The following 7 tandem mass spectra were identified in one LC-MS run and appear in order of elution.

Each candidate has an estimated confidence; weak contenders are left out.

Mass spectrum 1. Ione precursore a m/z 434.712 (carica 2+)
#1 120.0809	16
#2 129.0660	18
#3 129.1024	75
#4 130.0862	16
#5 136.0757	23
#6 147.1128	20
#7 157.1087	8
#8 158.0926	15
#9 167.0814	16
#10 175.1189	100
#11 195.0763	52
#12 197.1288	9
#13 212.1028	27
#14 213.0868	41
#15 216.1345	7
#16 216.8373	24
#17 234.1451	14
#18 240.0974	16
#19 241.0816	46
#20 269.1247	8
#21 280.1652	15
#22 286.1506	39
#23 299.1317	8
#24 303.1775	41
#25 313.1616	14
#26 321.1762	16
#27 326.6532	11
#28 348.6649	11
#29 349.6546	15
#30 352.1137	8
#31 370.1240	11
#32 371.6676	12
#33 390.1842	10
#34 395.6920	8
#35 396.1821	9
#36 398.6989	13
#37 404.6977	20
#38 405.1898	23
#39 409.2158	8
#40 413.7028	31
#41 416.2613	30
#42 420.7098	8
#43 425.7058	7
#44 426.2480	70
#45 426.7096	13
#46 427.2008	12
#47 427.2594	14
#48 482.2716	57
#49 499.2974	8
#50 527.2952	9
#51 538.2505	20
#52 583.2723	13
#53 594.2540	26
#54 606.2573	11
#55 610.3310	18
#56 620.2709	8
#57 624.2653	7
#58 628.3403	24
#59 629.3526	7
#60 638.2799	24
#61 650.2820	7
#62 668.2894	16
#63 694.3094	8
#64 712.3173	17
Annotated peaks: y(1) = 175.1189, y(2) = 303.1775, y(3) = 416.2613, y(5) = 628.3403, b(2) = 241.0816, b(6) = 694.3094, y(1)-18 = 157.1087, y(1)-17 = 158.0926, y(2)-17 = 286.1506, y(5)-18 = 610.3310, a(2) = 213.0868, precursor-18^2+ = 425.7058
Ranked matches: {"[Gln->pyro-Glu]-QEDPLQR": "90%"}
Modified residues: cyclisation to pyroglutamate on the N-terminus | Matched intensity: 29% | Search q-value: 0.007 | Source protein: SRC kinase signaling inhibitor 1 (Srcin1, Q9QWI6) | Position in protein: 771-777 | Species: Mus musculus

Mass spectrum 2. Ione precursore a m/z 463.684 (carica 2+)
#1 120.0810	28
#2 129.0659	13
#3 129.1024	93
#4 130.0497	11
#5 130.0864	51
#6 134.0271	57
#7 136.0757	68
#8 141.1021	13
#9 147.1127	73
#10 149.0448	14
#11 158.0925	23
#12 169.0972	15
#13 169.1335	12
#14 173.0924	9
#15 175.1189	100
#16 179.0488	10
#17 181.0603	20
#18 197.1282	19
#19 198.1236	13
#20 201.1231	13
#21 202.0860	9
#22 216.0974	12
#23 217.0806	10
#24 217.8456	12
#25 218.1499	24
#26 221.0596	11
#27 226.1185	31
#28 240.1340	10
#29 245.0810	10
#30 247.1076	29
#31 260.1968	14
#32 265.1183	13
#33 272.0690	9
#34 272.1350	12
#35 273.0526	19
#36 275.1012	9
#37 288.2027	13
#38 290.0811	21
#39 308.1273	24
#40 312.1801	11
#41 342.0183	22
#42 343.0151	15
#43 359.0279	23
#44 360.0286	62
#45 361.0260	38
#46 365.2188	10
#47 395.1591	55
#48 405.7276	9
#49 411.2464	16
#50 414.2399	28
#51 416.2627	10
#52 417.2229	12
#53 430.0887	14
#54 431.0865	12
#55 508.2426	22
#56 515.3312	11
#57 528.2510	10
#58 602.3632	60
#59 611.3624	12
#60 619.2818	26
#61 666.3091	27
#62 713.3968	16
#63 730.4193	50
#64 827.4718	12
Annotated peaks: y(1) = 147.1127, y(2) = 308.1273, y(3) = 395.1591, y(4) = 508.2426, b(1) = 130.0497, y(1)-18 = 129.1024, y(1)-17 = 130.0864, b(2)-18 = 273.0526
Ranked matches: {"[+42.0106]-SC[+58.0055]QISC[+58.0055]K": "90%"}
Source protein: Keratin, type II cytoskeletal 2 epidermal (KRT2, P35908) | Position in protein: 2-8 | Species: Homo sapiens

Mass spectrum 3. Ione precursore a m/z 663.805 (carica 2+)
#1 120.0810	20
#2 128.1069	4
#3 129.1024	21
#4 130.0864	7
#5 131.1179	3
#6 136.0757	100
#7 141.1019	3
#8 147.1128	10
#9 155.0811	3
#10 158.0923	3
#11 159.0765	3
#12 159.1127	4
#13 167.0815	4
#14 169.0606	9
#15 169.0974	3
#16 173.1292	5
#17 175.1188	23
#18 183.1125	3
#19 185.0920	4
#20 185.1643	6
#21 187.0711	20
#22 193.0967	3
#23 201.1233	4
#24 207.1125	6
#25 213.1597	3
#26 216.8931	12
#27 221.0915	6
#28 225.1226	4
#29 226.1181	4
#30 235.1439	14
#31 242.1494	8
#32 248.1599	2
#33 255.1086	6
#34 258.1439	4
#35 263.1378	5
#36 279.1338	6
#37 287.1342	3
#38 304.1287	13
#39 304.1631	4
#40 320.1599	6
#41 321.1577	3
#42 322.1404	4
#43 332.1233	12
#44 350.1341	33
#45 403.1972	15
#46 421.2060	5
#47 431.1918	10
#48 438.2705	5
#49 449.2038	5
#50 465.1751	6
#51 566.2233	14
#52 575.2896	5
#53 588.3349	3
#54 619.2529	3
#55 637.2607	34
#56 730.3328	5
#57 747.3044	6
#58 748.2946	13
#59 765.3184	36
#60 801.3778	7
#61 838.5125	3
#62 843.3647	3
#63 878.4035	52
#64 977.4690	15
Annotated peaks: y(1) = 175.1188, y(2) = 304.1631, y(3) = 465.1751, y(4) = 566.2233, y(5) = 637.2607, y(6) = 765.3184, y(7) = 878.4035, y(8) = 977.4690, b(2) = 187.0711, b(3) = 350.1341, b(4) = 449.2038, y(1)-17 = 158.0923, y(2)-17 = 287.1342, y(5)-18 = 619.2529, y(6)-18 = 747.3044, y(6)-17 = 748.2946, b(2)-18 = 169.0606, b(3)-18 = 332.1233, b(4)-18 = 431.1918, a(2) = 159.0765, a(3) = 322.1404, a(4) = 421.2060, int(VL-28) = 185.1643, int(GY-28) = 193.0967, int(VL) = 213.1597, int(GY) = 221.0915, int(YV-28) = 235.1439, int(LQ) = 242.1494, int(YV) = 263.1378, int(GYV) = 320.1599, imm Y = 136.0757
Ranked matches: {"EGYVLQATC[+58.0055]ER": "90%"}

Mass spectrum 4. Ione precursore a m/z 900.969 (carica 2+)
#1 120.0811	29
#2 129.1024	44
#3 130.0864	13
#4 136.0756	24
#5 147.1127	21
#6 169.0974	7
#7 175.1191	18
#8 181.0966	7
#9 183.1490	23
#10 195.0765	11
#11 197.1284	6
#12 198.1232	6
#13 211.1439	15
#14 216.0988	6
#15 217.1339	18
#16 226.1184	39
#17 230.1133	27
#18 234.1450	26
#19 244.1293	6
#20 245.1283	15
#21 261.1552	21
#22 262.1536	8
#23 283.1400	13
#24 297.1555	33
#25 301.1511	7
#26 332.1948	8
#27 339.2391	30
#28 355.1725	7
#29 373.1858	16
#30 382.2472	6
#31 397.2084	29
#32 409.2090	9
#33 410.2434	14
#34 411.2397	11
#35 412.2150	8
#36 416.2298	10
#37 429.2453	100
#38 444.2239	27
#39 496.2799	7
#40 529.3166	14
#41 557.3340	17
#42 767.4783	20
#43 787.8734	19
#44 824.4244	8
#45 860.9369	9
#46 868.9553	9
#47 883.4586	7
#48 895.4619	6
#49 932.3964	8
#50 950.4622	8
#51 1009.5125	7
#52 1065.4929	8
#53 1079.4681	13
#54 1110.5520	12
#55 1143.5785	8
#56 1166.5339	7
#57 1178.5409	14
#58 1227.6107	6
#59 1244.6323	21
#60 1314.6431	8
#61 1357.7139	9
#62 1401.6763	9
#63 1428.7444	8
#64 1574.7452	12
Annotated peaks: y(1) = 147.1127, y(2) = 261.1552, y(3) = 332.1948, y(4) = 429.2453, y(5) = 557.3340, y(7) = 767.4783, y(10) = 1143.5785, y(11) = 1244.6323, y(12) = 1357.7139, y(13) = 1428.7444, b(2) = 245.1283, b(3) = 373.1858, b(4) = 444.2239, y(1)-18 = 129.1024, y(1)-17 = 130.0864, y(2)-17 = 244.1293, y(4)-17 = 412.2150, y(11)-17 = 1227.6107, b(3)-18 = 355.1725, a(2) = 217.1339, a(4) = 416.2298, int(PAN) = 283.1400, int(PQA) = 297.1555, int(PLK) = 339.2391, imm F = 120.0811
Ranked matches: {"FPQALTC[+58.0055]NTPLKPANK": "90%"}
Source protein: Inner nuclear membrane protein Man1 (Lemd3, Q9WU40) | Position in protein: 885-900 | Species: Mus musculus

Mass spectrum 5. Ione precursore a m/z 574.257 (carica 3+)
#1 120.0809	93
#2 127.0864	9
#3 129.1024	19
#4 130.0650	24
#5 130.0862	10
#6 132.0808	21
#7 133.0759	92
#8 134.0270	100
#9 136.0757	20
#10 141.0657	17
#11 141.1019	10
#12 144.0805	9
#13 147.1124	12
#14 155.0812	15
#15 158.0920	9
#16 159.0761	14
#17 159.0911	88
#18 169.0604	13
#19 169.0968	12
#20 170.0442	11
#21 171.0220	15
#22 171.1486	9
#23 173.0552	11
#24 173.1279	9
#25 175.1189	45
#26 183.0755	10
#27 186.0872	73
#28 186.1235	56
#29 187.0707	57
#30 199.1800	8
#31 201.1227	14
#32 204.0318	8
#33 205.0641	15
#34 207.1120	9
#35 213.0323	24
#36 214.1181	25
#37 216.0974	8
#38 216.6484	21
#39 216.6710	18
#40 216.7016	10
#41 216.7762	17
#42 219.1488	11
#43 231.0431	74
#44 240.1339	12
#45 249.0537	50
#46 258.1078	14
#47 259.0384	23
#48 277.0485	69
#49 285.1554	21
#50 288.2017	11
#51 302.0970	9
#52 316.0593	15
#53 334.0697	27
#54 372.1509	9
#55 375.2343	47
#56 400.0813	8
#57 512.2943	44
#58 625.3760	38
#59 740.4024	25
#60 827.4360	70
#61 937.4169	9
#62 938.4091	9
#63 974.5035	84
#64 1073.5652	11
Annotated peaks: y(1) = 175.1189, y(2) = 288.2017, y(3) = 375.2343, y(4) = 512.2943, y(5) = 625.3760, y(6) = 740.4024, y(7) = 827.4360, y(8) = 974.5035, y(9) = 1073.5652, b(2) = 277.0485, b(3) = 334.0697, y(1)-17 = 158.0920, b(2)-18 = 259.0384, b(3)-18 = 316.0593, a(1) = 134.0270, a(2) = 249.0537, int(GE-28) = 159.0761, int(GE-18) = 169.0604, int(DG) = 173.0552, int(SL-28) = 173.1279, int(AN) = 186.0872, int(NV-28) = 186.1235, int(GE) = 187.0707, int(SL) = 201.1227, int(NV) = 214.1181, int(GEA) = 258.1078, int(ANV) = 285.1554, int(DGE) = 302.0970, int(GEAN) = 372.1509, imm F = 120.0809
Ranked matches: {"C[+58.0055]DGEANVFSDLHSLR": "90%"}
Source protein: LINE-1 type transposase domain-containing protein 1 (L1td1, Q587J6) | Position in protein: 246-260 | Species: Mus musculus

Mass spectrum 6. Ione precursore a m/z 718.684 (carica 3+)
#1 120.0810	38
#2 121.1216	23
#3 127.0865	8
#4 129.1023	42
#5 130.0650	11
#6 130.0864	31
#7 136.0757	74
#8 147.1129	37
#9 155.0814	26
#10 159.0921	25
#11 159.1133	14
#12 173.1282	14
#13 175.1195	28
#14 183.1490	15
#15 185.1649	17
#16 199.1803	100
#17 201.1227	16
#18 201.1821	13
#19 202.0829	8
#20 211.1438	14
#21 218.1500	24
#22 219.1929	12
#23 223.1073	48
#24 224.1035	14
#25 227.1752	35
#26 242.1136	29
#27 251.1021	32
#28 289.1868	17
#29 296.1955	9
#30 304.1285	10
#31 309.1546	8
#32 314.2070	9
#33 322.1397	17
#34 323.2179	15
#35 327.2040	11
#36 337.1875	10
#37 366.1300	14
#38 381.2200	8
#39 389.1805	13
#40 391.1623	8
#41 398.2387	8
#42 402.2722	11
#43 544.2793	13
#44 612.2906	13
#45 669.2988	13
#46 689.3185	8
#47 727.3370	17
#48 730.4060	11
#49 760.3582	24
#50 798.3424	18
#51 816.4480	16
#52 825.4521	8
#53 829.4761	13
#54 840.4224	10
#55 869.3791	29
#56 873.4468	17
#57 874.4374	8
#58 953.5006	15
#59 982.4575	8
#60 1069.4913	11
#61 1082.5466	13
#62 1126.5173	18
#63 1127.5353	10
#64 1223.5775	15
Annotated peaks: y(1) = 147.1129, y(2) = 218.1500, y(3) = 289.1868, y(4) = 402.2722, y(8) = 816.4480, y(9) = 953.5006, y(10) = 1082.5466, y(13)^2+ = 760.3582, b(2) = 227.1752, b(3) = 314.2070, y(1)-18 = 129.1023, y(1)-17 = 130.0864, y(2)-17 = 201.1227, b(3)-18 = 296.1955, a(2) = 199.1803, int(SYA-18) = 304.1285, int(SYA) = 322.1397, imm Y = 136.0757
Ranked matches: {"LLSYASYC[+58.0055]IEHGDLELAAK": "90%"}
Source protein: MICOS complex subunit Mic60 (Immt, Q8CAQ8) | Position in protein: 689-707 | Species: Mus musculus

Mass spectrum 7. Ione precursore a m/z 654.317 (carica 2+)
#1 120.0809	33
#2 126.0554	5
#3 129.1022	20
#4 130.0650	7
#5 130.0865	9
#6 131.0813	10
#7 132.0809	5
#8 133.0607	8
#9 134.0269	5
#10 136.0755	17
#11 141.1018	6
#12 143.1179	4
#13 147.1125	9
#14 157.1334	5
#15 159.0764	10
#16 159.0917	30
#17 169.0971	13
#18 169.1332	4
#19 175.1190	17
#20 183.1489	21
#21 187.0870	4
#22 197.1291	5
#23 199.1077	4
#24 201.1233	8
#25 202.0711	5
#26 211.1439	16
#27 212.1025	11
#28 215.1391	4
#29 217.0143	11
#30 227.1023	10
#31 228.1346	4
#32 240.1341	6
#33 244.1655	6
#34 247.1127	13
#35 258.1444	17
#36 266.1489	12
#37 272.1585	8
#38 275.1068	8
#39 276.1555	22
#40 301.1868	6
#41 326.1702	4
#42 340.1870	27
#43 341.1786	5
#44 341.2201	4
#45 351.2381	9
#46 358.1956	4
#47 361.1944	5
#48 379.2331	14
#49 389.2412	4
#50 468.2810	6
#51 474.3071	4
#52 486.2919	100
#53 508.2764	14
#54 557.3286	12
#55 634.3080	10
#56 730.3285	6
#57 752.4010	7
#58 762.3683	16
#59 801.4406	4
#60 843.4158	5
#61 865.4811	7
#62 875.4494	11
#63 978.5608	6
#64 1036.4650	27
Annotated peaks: y(1) = 175.1190, y(2) = 361.1944, y(4) = 634.3080, y(5) = 762.3683, y(6) = 875.4494, y(7) = 1036.4650, b(2) = 159.0764, b(3) = 272.1585, a(2) = 131.0813, a(3) = 244.1655, imm W = 159.0917
Ranked matches: {"SAIC[+58.0055]IQSWWR": "90%"}
Source protein: Unconventional myosin-Ic (Myo1c, Q9WTI7) | Position in protein: 760-769 | Species: Mus musculus

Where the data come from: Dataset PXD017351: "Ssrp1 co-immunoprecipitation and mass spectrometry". The specimen is from Mus musculus. Recorded for this sample: strain: E14 embryonic stem cells; material: cells; treatment: control: 3HA tag only (empty pCAG-3HA); extract: anti-HA immunoprecipitation. Digestion was done with trypsin. Spectra from Q Exactive, fragmentation method HCD.